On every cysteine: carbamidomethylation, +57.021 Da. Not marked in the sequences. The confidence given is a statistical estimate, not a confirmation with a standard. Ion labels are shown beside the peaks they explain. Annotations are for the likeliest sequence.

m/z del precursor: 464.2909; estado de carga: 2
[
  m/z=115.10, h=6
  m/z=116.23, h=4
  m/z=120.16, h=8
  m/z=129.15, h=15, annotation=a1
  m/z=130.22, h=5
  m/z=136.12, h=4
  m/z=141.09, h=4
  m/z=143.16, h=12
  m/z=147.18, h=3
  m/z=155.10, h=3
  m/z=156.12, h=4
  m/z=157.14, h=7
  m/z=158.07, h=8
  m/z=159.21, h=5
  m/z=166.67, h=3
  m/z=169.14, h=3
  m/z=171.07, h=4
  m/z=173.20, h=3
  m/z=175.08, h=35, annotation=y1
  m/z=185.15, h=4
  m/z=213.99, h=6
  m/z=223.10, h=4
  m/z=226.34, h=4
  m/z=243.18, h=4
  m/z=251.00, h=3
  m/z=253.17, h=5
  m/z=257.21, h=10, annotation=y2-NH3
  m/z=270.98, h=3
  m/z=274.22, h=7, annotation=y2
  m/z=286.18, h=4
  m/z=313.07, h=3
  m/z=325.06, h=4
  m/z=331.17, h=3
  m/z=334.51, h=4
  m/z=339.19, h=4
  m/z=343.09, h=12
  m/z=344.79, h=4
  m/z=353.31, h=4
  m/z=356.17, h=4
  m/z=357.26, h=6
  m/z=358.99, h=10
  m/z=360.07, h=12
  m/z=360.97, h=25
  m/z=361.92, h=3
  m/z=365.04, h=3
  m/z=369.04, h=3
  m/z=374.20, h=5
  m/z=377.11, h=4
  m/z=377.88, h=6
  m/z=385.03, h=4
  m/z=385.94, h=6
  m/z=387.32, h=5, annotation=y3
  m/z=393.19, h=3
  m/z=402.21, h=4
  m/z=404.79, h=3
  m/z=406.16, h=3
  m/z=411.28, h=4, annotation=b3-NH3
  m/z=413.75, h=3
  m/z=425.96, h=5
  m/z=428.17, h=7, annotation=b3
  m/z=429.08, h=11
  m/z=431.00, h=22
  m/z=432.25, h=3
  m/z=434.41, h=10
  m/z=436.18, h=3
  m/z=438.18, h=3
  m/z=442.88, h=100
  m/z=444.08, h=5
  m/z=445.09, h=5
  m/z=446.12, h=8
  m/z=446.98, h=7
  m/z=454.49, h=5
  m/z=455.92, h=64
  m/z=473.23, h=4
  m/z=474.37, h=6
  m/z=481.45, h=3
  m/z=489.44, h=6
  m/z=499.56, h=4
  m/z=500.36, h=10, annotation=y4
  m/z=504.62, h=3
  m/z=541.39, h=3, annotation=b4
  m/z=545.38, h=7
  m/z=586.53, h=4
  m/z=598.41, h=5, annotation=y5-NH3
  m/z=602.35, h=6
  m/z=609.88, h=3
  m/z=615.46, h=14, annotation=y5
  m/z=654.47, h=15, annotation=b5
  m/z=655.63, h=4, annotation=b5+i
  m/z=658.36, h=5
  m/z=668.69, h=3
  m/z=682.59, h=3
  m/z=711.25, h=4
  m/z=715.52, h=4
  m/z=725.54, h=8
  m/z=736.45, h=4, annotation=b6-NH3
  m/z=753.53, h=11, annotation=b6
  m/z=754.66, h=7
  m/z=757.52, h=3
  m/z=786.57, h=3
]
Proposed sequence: [+43.0058]-LRDLLVR
Confidence: 0.75
Measured neutral mass: 926.567 Da

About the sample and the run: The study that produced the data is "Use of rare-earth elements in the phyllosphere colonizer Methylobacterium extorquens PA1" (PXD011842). Sample from Methylorubrum extorquens PA1. Experimental condition: strain: PA1; material: bacterial cells. Enzyme: trypsin. Which instrument and fragmentation? Orbitrap Fusion and HCD. Low-resolution MS/MS; allow 0.5 m/z on fragment masses.